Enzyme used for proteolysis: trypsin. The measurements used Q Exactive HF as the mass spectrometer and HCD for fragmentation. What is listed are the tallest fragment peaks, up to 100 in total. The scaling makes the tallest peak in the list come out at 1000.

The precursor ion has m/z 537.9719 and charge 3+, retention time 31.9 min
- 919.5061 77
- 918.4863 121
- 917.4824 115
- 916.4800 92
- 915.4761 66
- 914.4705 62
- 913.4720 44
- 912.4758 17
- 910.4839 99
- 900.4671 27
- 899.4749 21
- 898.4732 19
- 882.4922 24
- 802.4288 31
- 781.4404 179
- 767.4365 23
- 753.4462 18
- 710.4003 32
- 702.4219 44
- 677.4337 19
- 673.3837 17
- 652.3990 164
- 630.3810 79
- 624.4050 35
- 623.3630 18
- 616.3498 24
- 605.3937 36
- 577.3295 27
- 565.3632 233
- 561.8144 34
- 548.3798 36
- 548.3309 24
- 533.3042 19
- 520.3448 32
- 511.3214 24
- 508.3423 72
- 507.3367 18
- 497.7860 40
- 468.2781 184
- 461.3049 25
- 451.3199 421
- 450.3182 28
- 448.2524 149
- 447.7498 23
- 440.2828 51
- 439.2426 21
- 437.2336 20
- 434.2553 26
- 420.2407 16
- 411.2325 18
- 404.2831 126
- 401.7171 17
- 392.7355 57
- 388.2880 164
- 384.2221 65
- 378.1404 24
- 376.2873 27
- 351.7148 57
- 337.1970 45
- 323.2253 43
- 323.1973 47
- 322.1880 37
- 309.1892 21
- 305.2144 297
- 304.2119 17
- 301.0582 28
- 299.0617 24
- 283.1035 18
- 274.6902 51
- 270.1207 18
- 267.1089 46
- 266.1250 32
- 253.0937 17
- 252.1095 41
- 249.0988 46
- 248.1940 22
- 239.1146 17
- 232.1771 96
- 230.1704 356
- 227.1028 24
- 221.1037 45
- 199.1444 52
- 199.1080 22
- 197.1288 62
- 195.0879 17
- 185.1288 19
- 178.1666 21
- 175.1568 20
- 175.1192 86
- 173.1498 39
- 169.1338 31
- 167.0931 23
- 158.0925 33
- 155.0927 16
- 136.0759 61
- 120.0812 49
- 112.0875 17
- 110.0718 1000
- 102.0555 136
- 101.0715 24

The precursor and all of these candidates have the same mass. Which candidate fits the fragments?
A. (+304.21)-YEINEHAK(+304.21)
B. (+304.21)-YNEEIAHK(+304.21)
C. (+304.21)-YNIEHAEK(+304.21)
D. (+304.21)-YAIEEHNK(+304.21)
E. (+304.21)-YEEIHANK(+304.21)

D, which is (+304.21)-YAIEEHNK(+304.21).

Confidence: 99%
Peaks accounted for: 102.0555 -> Imm-E, 110.0718 -> Imm-H, 136.0759 -> Imm-Y, 305.2144 -> cleaved tag, 351.7148 -> y3++, 440.2828 -> a1, 451.3199 -> y1, 468.2781 -> b1, 511.3214 -> a2, 548.3309 -> y2-NH3, 565.3632 -> y2, 624.4050 -> a3, 652.3990 -> b3, 702.4219 -> y3, 753.4462 -> a4, 781.4404 -> b4, 882.4922 -> a5, 910.4839 -> b5